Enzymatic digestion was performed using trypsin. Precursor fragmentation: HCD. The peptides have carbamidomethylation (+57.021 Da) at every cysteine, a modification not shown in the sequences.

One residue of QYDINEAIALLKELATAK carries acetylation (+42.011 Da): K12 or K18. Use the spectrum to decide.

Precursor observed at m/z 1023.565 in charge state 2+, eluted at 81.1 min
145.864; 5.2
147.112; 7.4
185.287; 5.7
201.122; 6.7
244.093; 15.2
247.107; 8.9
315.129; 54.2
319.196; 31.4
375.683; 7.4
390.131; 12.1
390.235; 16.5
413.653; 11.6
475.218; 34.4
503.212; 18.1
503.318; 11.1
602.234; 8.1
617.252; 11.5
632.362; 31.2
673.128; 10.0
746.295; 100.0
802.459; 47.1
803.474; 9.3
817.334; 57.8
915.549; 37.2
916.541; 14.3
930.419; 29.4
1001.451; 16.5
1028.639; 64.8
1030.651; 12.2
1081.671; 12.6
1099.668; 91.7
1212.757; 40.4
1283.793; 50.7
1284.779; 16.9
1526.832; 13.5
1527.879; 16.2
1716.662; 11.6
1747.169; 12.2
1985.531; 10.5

So it is K12: QYDINEAIALLK[+42.0106]ELATAK. Putting the modification on K12 matches y3 at 319.196, y4 at 390.235 and y6 at 632.362; putting it on K18 does not.

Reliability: strong
Ions assigned:
y1: 147.112
y2-NH3: 201.122
NE internal: 244.093
NEA internal: 315.129
y3: 319.196
b3-NH3: 390.131
y4: 390.235
b4-NH3: 503.212
y5: 503.318
b5-NH3: 617.252
y6: 632.362
b6-NH3: 746.295
y7: 802.459
b7-NH3: 817.334
y8: 915.549
b8-NH3: 930.419
b9-NH3: 1001.451
y9: 1028.639
y10-H2O: 1081.671
y10: 1099.668
y11: 1212.757
y12: 1283.793